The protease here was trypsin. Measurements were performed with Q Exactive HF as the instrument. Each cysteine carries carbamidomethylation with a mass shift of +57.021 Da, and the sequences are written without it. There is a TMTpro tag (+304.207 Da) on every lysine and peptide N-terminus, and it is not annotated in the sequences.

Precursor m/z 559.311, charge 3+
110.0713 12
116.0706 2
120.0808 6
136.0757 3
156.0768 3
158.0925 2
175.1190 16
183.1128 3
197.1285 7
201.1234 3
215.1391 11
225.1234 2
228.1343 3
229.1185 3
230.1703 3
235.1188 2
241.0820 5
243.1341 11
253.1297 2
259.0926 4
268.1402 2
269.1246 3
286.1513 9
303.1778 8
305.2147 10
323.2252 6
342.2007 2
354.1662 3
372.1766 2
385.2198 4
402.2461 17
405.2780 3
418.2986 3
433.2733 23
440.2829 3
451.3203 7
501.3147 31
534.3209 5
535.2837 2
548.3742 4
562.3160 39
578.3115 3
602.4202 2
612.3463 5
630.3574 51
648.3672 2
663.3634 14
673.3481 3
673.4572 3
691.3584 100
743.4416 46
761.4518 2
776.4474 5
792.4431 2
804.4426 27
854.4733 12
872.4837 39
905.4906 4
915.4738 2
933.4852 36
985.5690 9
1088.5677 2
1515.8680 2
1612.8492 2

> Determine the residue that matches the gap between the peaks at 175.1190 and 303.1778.
Taking the difference yields 128.0588, in agreement with glutamine (Q), residue mass 128.0586.

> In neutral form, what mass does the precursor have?
Subtract 1.00728 from the m/z and multiply the result by 3: 1674.911 Da.

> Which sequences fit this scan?
QEEIEIEVVQR 99%

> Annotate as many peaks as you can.
b3 691.3584, y5 630.3574, y6 743.4416, y7 872.4837, b2 562.3160, b5 933.4852, y4 501.3147, b4 804.4426, b1 433.2733, y3 402.2461, y1 175.1190, a3 663.3634, y7-H2O 854.4733, int EI-CO 215.1391, int EI 243.1341, cleaved tag 305.2147, y2-NH3 286.1513, y8 985.5690, y2 303.1778, y5-H2O 612.3463, a4 776.4474, int EE-H2O 241.0820, a2 534.3209, int EE 259.0926, a5 905.4906, y3-NH3 385.2198, int VQ 228.1343, b3-H2O 673.3481, a1 405.2780, int EEI-H2O 354.1662, int EV 229.1185, int EV-CO 201.1234, int EEI 372.1766, int IEV 342.2007, b5-H2O 915.4738, int EI-H2O 225.1234, y1-NH3 158.0925

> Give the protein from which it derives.
Flotillin-2 (Flot2, Q9Z2S9), residues 254 to 264.